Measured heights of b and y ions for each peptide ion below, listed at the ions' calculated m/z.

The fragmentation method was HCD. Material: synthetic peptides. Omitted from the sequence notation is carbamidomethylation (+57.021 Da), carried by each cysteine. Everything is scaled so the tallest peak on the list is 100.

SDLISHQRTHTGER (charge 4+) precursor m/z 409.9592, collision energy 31
-----
    175.119/10% <y(1)>
    203.066/12% <b(2)>
    316.150/3% <b(3)>
    361.183/5% <y(3)>
    374.523/22% <y(9)+++>
    403.534/43% <y(10)+++>
    428.723/5% <y(7)++>
    441.229/25% <y(11)+++>
    462.231/7% <y(4)>
    478.924/15% <y(12)+++>
    492.752/22% <y(8)++>
    517.266/9% <y(13)+++>
    561.282/21% <y(9)++>
    599.290/3% <y(5)>
    604.798/100% <y(10)++>
    653.325/2% <b(6)>
    661.340/30% <y(11)++>
    700.337/4% <y(6)>
-----

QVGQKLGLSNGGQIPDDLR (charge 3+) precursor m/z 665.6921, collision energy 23
-----
    175.119/1% <y(1)>
    228.134/12% <b(2)>
    285.156/1% <b(3)>
    288.203/14% <y(2)>
    308.158/15% <y(5)++>
    364.701/5% <y(6)++>
    403.230/2% <y(3)>
    428.730/2% <y(7)++>
    513.291/2% <b(10)++>
    518.257/1% <y(4)>
    541.309/1% <b(5)>
    541.801/1% <b(11)++>
    542.773/1% <y(10)++>
    570.312/5% <b(12)++>
    586.289/3% <y(11)++>
    615.310/100% <y(5)>
    634.341/19% <b(13)++>
    671.341/1% <y(13)++>
    690.883/17% <b(14)++>
    727.884/1% <y(14)++>
    728.394/18% <y(6)>
    791.931/3% <y(15)++>
    824.499/1% <b(8)>
    854.437/2% <b(17)++>
    856.452/6% <y(7)>
    884.471/40% <y(17)++>
    911.531/3% <b(9)>
    913.474/5% <y(8)>
    934.005/3% <y(18)++>
    970.495/6% <y(9)>
    1084.538/1% <y(10)>
-----

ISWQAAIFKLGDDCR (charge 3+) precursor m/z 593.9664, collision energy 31
-----
    175.119/2% <y(1)>
    201.123/25% <b(2)>
    335.150/56% <y(2)>
    432.206/9% <y(7)++>
    450.177/12% <y(3)>
    505.740/12% <y(8)++>
    515.261/2% <b(4)>
    562.282/8% <y(9)++>
    565.203/5% <y(4)>
    586.298/2% <b(5)>
    597.800/20% <y(10)++>
    622.225/37% <y(5)>
    633.319/59% <y(11)++>
    697.348/45% <y(12)++>
    735.309/39% <y(6)>
    790.388/55% <y(13)++>
    833.904/100% <y(14)++>
    863.404/19% <y(7)>
    1010.472/32% <y(8)>
    1045.583/3% <b(9)>
    1123.556/13% <y(9)>
    1194.594/9% <y(10)>
    1265.631/11% <y(11)>
    1393.689/3% <y(12)>
-----